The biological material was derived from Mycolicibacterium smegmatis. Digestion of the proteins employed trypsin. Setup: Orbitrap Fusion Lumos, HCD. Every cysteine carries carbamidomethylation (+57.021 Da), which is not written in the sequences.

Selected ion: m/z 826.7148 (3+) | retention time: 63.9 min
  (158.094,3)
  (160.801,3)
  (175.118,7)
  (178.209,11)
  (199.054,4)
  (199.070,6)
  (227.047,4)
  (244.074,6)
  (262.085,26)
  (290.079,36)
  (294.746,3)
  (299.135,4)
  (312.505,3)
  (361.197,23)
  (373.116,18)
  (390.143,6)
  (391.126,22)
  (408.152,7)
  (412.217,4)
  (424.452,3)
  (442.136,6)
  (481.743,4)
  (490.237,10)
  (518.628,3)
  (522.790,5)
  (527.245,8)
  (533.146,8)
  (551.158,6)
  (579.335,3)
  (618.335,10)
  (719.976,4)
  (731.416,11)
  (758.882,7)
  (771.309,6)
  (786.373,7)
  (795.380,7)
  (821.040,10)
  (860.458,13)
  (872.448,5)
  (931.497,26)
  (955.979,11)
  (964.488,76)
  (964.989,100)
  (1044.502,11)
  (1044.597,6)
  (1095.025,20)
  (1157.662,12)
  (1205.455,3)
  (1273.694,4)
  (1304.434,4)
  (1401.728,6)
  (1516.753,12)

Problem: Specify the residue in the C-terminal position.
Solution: R, that is, arginine.

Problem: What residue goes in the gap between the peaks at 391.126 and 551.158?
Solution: A difference of 160.032 is observed; it matches cysteine (C) with carbamidomethylation, residue mass 160.031.

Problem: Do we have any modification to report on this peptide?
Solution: No, there is none to report.

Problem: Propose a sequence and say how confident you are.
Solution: CETCPSNLDEDLLAELKEWR
Confidence: 0.99

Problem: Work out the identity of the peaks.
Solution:
mz,ion
175.118,y1
361.197,y2
490.237,y3
618.335,y4
731.416,y5
860.458,y6
931.497,y7
522.790,y8 2+
1157.662,y9
579.335,y9 2+
1401.728,y11
1516.753,y12
758.882,y12 2+
872.448,y14 2+
964.488,y16 2+
1044.502,y17 2+
1095.025,y18 2+
290.079,b2
391.126,b3
551.158,b4
158.094,y1-NH3
955.979,y16-NH3 2+
373.116,b3-H2O
533.146,b4-H2O
1304.434,b11-NH3
262.085,a2
821.040,prec-NH3 3+
299.135,internal PSN
412.217,internal PSNL
527.245,internal PSNLD
964.989,y16 2+ isotope

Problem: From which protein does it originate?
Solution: ATP-dependent DNA helicase UvrD2 (MSMEG_1952, A0QTT0), residues 632 to 651 (not unique: other genes encoding it, 1).